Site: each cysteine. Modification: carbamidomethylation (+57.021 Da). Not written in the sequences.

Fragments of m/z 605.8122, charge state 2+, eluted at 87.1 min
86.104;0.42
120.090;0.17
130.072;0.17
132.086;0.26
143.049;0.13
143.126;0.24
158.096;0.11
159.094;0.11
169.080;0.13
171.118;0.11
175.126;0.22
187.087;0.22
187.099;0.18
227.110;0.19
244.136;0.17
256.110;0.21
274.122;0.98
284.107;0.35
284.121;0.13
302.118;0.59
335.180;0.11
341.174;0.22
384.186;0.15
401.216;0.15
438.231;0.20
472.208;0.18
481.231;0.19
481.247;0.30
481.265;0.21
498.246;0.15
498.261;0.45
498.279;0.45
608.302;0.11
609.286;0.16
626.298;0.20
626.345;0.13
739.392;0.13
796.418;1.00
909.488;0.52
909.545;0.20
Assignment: DWLGIQPPER
Estimated confidence: almost certain
Modified residues: none | Calculated mass: 1209.6142 Da | Mass error: -3.6 ppm | Explained intensity: 53% | Cleavages seen: 6 of 9 | Order not shown by the fragments: D1-W2, P8-R10
Fragment assignments: 158.096 y1-NH3 | 159.094 Imm-W | 274.122 a2 | 284.107 b2-H2O | 302.118 b2 | 384.186 y3-NH3 | 401.216 y3 | 472.208 b4 | 481.247 y4-NH3 | 498.261 y4 | 608.302 y5-H2O | 609.286 y5-NH3 | 626.345 y5 | 739.392 y6 | 796.418 y7 | 909.488 y8

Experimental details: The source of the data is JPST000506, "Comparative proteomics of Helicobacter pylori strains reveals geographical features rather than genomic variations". Recorded for this sample: organism: Helicobacter pylori. Digestion of the proteins employed trypsin.